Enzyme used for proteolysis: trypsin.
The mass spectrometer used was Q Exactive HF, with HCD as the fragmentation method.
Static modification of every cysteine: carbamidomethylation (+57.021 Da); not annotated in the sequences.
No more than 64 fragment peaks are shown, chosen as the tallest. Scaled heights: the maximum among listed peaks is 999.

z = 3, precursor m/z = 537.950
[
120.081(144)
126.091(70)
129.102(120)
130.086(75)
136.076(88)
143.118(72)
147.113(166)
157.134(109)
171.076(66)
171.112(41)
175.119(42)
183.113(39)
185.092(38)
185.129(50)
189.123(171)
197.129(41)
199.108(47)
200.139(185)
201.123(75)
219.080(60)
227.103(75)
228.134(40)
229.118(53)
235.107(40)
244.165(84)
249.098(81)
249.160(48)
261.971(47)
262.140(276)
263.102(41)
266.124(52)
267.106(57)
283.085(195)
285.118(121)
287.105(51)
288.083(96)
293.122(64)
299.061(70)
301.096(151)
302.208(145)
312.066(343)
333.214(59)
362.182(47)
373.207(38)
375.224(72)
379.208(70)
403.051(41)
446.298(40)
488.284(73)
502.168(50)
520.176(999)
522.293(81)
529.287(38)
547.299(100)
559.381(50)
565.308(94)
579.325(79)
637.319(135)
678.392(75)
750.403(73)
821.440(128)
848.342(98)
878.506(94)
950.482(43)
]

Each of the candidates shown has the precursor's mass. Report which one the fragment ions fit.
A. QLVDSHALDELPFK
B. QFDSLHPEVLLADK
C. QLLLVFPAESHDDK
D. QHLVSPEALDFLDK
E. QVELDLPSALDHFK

Answer: D
Matched ions (b and y): 1 for A, 2 for B, 2 for C, 11 for D and 2 for E.

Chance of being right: 99%
Marked peaks:
120.081 Imm-F
129.102 y1-H2O
130.086 y1-NH3
147.113 y1
249.098 b2-NH3
262.140 y2
266.124 b2
362.182 b3-NH3
375.224 y3
379.208 b3
522.293 y4
547.299 b5-H2O
565.308 b5
637.319 y5
750.403 y6
821.440 y7
950.482 y8